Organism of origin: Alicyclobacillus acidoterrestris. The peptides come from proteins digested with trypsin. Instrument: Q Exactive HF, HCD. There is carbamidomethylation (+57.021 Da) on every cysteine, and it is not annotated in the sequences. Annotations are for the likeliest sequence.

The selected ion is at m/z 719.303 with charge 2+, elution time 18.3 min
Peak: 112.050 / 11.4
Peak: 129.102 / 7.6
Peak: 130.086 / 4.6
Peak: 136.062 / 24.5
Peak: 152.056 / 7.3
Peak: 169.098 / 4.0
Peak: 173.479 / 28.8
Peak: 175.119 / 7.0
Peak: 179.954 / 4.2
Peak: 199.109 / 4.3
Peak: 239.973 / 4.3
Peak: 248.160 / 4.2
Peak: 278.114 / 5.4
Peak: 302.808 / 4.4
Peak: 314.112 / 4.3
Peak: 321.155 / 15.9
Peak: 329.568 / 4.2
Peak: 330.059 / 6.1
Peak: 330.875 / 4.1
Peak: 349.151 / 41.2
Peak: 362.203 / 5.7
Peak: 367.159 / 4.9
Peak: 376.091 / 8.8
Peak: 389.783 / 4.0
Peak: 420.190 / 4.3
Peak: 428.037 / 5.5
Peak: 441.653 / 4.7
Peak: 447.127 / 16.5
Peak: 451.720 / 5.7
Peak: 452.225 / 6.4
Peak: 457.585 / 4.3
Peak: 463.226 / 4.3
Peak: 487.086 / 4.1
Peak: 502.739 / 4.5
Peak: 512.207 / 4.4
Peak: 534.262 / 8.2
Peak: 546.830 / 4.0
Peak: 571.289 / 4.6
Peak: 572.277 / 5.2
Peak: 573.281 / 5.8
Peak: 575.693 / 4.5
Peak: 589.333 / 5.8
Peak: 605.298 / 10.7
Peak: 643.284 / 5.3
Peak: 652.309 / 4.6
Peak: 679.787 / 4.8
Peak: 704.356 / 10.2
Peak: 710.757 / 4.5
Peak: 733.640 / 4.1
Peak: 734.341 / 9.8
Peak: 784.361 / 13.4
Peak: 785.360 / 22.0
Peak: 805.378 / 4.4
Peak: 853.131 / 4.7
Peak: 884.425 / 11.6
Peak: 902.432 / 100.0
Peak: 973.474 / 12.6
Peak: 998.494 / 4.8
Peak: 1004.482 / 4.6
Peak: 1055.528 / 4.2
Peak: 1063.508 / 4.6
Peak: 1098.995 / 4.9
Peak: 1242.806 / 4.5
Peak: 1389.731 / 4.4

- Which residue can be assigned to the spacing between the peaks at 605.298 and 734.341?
  The spacing comes out at 129.043. That corresponds to glutamate (E), residue mass 129.043.

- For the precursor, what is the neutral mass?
  1436.591 Da [(m/z − 1.00728) × 2].

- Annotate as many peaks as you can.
  175.119 → y1 +R
463.226 → y4 +SSN
534.262 → y5 +A
605.298 → y6 +A
734.341 → y7 +E
805.378 → y8 +A
902.432 → y9 +P
451.720 → y9 2+
973.474 → y10 +A
884.425 → y9-H2O
376.091 → b3-H2O
367.159 → b4-H3PO4
447.127 → b4-H2O
199.109 → a2
452.225 → y9 2+ 13C

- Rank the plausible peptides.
  EPS[Phospho]AAPAEAASSNR
P(correct): 99%

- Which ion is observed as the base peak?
  What appears at m/z 902.432 is y9, namely the last 9 residues (PAEAASSNR), charge 1+.

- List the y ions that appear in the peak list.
  y1, y4, y5, y6, y7, y8, y9 and y10.

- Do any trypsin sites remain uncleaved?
  No missed sites.

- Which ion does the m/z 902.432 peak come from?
  m/z 902.432: y9, the last 9 residues (PAEAASSNR), charge 1+.